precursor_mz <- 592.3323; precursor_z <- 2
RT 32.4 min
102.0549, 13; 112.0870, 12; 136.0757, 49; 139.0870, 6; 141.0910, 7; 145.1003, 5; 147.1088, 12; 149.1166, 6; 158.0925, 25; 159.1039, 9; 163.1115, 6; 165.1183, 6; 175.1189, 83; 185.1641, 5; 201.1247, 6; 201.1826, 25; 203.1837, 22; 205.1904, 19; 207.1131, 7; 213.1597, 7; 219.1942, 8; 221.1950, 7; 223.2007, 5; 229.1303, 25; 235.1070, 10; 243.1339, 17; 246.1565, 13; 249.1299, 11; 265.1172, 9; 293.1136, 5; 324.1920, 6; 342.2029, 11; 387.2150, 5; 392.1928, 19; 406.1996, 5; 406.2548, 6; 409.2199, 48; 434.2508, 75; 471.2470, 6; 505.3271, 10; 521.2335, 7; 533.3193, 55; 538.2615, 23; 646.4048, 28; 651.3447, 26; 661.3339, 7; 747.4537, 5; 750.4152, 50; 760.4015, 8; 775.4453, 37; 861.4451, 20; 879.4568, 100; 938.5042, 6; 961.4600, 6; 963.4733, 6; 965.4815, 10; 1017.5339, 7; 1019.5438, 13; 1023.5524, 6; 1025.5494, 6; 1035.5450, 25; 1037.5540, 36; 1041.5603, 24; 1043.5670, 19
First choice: [iTRAQ8plex]-EVIEYAR (prob. 99%)
Mods: an iTRAQ 8-plex tag on the N-terminus
Elemental formula: C46[13C]7H86N13[15N]O16
Precursor error: -4.3 ppm
Share of listed intensity explained: 60%
Species: Capra hircus
Precursor neutral mass: 1182.650 Da
Residues the ladder does not order: none
Annotated peaks:
175.1189 → y1
246.1565 → y2
409.2199 → y3
538.2615 → y4
651.3447 → y5
750.4152 → y6
434.2508 → b1
533.3193 → b2
646.4048 → b3
775.4453 → b4
938.5042 → b5
158.0925 → y1-NH3
229.1303 → y2-NH3
392.1928 → y3-NH3
521.2335 → y4-NH3
406.2548 → a1
505.3271 → a2
747.4537 → a4
185.1641 → int VI-CO
207.1131 → int YA-CO
213.1597 → int VI
235.1070 → int YA
243.1339 → int IE
265.1172 → int EY-CO
293.1136 → int EY
324.1920 → int VIE-H2O
342.2029 → int VIE
406.1996 → int IEY
102.0549 → E immonium
112.0870 → R-NH3 immonium
136.0757 → Y immonium

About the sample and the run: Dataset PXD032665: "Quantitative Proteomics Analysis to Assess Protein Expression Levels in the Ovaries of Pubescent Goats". The sample was obtained from Capra hircus. The proteins underwent trypsin digestion. The instrument in this experiment was Q Exactive HF.